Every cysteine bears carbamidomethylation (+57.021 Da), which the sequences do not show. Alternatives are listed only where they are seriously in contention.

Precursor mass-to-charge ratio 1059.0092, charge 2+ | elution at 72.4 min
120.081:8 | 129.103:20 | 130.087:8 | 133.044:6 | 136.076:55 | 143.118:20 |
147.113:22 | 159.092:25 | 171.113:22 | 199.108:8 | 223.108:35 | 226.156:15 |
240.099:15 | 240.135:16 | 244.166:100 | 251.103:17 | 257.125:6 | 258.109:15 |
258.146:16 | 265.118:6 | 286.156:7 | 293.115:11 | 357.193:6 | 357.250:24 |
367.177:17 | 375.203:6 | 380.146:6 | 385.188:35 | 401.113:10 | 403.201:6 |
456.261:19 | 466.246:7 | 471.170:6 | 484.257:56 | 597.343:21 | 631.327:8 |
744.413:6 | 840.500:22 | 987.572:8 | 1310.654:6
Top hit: GLSYEQECYFPTWVIPK
Conf.: 0.99
Next best: -
PTMs: only the fixed ones | Elemental formula: C100H141N21O28S | Calculated monoisotopic mass: 2115.9976 Da | Error: +3.0 ppm | Backbone bonds with an ion: 8 of 16 | Neutral mass: 2116.004 Da
Interpreted peaks: imm. F 120.081; y1-H2O 129.103; y1-NH3 130.087; imm. C(cam) 133.044; imm. Y 136.076; a2 143.118; y1 147.113; imm. W 159.092; b2 171.113; internal PT 199.108; internal SY-CO 223.108; y2-H2O 226.156; internal EQ-H2O 240.099; b3-H2O 240.135; y2 244.166; internal SY 251.103; internal EQ 258.109; b3 258.146; internal YE-CO 265.118; internal WV 286.156; internal YE 293.115; y3 357.250; internal PTW-H2O 367.177; internal SYE 380.146; internal PTW 385.188; b4-H2O 403.201; internal CYF 471.170; internal PTWV 484.257; internal PTWVI 597.343; y7 840.500; y8 987.572; y10 1310.654

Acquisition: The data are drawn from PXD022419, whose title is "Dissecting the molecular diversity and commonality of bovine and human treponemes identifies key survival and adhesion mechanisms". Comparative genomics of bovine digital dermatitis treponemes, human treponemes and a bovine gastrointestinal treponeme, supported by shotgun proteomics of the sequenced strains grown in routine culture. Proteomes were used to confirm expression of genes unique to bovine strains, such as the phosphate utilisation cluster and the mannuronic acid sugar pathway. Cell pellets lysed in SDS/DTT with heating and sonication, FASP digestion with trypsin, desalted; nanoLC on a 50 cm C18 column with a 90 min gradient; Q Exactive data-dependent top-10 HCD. Recorded for this sample: material: cell pellet. The proteins had been digested by trypsin. Note that the instrument was Q Exactive.